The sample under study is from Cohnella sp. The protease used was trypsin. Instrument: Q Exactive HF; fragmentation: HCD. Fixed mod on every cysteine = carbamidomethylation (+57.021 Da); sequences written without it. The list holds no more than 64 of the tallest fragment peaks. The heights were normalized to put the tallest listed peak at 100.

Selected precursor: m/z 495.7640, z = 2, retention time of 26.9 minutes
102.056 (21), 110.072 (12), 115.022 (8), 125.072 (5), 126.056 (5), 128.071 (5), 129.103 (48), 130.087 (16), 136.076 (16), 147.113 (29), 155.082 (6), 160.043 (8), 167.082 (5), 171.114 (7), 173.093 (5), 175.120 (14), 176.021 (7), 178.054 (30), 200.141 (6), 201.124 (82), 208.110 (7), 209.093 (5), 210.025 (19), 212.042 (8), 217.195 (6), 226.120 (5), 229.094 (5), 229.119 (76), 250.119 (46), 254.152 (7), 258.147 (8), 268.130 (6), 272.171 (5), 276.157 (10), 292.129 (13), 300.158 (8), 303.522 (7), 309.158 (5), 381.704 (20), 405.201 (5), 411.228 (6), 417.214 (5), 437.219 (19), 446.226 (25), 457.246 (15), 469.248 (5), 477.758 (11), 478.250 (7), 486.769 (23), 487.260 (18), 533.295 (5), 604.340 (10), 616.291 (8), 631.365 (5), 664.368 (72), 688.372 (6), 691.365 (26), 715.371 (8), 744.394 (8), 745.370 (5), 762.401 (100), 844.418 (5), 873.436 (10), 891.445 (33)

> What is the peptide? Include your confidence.
VEASAKEEK
ID confidence: secure

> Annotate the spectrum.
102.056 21 E immonium
110.072 12 none
115.022 8 none
125.072 5 none
126.056 5 none
128.071 5 none
129.103 48 y(1)-18
130.087 16 y(1)-17
136.076 16 none
147.113 29 y(1)
155.082 6 none
160.043 8 none
167.082 5 none
171.114 7 none
173.093 5 none
175.120 14 none
176.021 7 none
178.054 30 none
200.141 6 internal-AK
201.124 82 a(2)
208.110 7 none
209.093 5 none
210.025 19 none
212.042 8 none
217.195 6 none
226.120 5 none
229.094 5 none
229.119 76 b(2)
250.119 46 none
254.152 7 none
258.147 8 y(2)-18
268.130 6 none
272.171 5 none
276.157 10 y(2)
292.129 13 none
300.158 8 b(3)
303.522 7 none
309.158 5 none
381.704 20 y(7)(2+)
405.201 5 y(3)
411.228 6 none
417.214 5 none
437.219 19 y(8)-18(2+)
446.226 25 y(8)(2+)
457.246 15 none
469.248 5 none
477.758 11 none
478.250 7 none
486.769 23 none
487.260 18 none
533.295 5 y(4)
604.340 10 y(5)
616.291 8 none
631.365 5 none
664.368 72 none
688.372 6 none
691.365 26 y(6)
715.371 8 b(7)
744.394 8 y(7)-18
745.370 5 y(7)-17
762.401 100 y(7)
844.418 5 b(8)
873.436 10 y(8)-18
891.445 33 y(8)

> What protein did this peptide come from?
Co-chaperonin GroES (groES, A0ABT6TBL6, Cohnella hashimotonis), residues 11 to 19.

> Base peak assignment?
The m/z 762.401 peak is y(7), meaning the last 7 residues (ASAKEEK), charge 1+.

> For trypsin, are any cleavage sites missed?
Number missed: 1, directly after K6.